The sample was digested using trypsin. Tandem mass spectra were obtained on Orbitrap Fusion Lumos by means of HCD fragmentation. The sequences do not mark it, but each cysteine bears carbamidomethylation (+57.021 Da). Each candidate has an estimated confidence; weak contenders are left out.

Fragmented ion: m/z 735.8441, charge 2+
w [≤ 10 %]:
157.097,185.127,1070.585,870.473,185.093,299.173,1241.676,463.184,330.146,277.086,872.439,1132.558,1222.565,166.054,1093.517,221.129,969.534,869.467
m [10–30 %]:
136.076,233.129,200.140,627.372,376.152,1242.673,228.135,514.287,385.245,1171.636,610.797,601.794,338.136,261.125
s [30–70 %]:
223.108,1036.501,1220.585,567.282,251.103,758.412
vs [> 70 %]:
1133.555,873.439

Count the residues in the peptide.
Number of residues: 12.

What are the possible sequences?
SYSPYDMLESIR[Label:13C(6)15N(4)] - 99%

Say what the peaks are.
1133.56: y9 | 873.44: y7 | 223.11: a2 | 1036.50: y8 | 1220.59: y10 | 567.28: y9++ | 251.10: b2 | 758.41: y6 | 136.08: imm Y | 233.13: int(PY-CO) | 627.37: y5 | 376.15: int(PYD) | 514.29: y4 | 385.25: y3 | 610.80: y10++ | 601.79: y10-H2O++ | 338.14: b3 | 261.13: int(PY) | 157.10: int(SP-CO) | 185.13: y1 | 185.09: int(SP) | 463.18: int(SPYD)